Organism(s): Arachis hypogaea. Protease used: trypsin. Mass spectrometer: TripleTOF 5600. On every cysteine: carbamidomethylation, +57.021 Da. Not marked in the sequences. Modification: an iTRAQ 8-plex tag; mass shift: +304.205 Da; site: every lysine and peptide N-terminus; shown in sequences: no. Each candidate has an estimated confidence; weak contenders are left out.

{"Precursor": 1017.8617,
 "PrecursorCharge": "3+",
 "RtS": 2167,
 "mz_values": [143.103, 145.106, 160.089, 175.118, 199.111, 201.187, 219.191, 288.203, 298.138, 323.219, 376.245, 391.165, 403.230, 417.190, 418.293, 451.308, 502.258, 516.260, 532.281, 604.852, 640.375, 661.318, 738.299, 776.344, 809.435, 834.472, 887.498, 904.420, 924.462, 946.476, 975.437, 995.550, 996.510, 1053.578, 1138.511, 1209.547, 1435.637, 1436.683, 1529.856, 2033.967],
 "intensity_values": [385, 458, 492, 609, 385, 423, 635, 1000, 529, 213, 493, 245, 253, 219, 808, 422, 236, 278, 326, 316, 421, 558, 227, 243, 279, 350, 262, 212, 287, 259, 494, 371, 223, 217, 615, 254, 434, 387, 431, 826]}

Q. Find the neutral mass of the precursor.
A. First m/z − 1.00728, then × 3: 3050.563 Da.

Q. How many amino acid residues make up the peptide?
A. 24 amino acid residues.

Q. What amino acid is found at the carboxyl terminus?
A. Arginine (R)

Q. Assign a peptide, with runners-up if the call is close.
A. LLRPGGYFAYSSPEAYAQDEEDLR [99%]

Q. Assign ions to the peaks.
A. y1 = 175.118, y2 = 288.203, y3 = 403.230, y4 = 532.281, y5 = 661.318, y6 = 776.344, y8 = 975.437, y9 = 1138.511, y10 = 1209.547, y12 = 1435.637, b1 = 418.293, b8++ = 604.852, b9++ = 640.375, b11 = 1529.856, int. PEA = 298.138

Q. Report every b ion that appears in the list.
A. b1, b8, b9 and b11.